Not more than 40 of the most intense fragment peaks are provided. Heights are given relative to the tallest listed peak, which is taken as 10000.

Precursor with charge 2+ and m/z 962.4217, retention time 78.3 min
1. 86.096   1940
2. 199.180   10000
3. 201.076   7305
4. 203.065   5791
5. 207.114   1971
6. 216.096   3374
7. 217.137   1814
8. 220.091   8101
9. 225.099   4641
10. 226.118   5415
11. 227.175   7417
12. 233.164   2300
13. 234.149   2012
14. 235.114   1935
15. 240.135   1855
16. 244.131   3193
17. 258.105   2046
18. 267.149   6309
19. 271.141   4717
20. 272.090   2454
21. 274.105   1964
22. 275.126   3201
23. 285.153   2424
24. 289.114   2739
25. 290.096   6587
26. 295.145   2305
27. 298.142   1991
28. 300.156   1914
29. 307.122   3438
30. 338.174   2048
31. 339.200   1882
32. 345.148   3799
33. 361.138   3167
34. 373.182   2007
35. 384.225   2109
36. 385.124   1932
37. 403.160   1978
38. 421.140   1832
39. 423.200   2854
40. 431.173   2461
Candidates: {"FFQSFGDLSSADAIMSNS": "40%"}
Neutral mass: 1922.829 Da
Ion assignments: 220.091 -> y2; 290.096 -> y3-NH3; 267.149 -> a2; 203.065 -> y2-NH3; 307.122 -> y3; 361.138 -> SSAD internal; 423.200 -> b3; 289.114 -> y3-H2O; 295.145 -> b2; 274.105 -> SAD internal; 86.096 -> Imm-L/I; 300.156 -> DAI internal; 421.140 -> y4-NH3

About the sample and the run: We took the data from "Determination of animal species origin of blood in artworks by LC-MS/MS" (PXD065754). Sample conditions: extract: tryptic peptide digest. Proteolysis: trypsin. MS instrument: timsTOF HT.